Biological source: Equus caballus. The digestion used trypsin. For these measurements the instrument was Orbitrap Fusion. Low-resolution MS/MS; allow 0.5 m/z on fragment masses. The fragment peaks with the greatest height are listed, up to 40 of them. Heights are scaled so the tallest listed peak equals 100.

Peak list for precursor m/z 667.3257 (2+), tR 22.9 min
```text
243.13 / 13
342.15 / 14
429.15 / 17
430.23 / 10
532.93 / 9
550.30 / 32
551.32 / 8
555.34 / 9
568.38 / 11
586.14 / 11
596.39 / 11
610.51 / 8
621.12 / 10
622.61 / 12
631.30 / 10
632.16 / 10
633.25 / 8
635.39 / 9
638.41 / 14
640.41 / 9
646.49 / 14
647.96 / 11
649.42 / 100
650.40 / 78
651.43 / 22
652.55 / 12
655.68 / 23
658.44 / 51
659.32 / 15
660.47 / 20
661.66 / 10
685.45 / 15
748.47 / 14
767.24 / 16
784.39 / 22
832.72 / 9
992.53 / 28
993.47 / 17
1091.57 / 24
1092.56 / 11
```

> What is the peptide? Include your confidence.
NQVDEVVDIM(+15.99)R - high

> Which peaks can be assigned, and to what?
243.13	b2
342.15	b3
429.15	a4
550.30	y4
551.32	y4 13C
586.14	b5
610.51	y10^2
649.42	y5
658.44	parent-18^2
685.45	b6
748.47	y6
784.39	b7
992.53	y8
993.47	y8 13C
1091.57	y9
1092.56	y9 13C